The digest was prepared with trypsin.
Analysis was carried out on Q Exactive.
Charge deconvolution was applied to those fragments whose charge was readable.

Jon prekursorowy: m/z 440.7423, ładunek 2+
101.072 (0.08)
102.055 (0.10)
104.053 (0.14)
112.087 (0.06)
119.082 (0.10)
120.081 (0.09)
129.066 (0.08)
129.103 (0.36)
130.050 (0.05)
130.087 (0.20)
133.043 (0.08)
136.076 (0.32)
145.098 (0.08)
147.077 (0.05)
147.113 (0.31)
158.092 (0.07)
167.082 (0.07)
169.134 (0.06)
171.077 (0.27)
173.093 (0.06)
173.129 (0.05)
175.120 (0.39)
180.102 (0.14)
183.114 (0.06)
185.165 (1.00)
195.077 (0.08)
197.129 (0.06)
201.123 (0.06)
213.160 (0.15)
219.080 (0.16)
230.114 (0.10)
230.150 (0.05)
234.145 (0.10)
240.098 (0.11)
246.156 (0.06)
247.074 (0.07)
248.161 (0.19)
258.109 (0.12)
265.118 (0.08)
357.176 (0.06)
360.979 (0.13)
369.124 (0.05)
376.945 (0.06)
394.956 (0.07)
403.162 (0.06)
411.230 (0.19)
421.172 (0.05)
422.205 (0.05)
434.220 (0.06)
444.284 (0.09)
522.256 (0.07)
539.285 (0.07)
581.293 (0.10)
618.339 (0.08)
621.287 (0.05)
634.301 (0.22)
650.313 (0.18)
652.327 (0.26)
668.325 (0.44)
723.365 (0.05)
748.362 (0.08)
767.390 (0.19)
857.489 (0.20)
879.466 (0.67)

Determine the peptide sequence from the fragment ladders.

Converting the precursor at m/z 440.7423 (2+) to neutral mass gives 879.470 Da.

y ions: C-terminus first, starting mass water plus a proton (19.018):
y1 147.113: +128.095 = K
y2 248.161: +101.048 = T
y3 411.230: +163.069 = Y
y4 539.285: +128.055 = Q
y5 668.325: +129.040 = E
y6 767.390: +99.065 = V
How far from the last y ion to MH+? 113.09 = L/I

With a calculated mass of 879.470 Da, LVEQYTK is the matched peptide. The mass differences alone cannot distinguish L from I.

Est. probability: 0.99
Peak identities:
101.072: imm Q
102.055: imm E
129.103: y1-H2O
130.087: y1-NH3
136.076: imm Y
147.113: y1
185.165: a2
213.160: b2
230.150: y2-H2O
248.161: y2
357.176: internal VEQ
403.162: internal EQY-H2O
411.230: y3
421.172: internal EQY
522.256: y4-NH3
539.285: y4
650.313: y5-H2O
668.325: y5
767.390: y6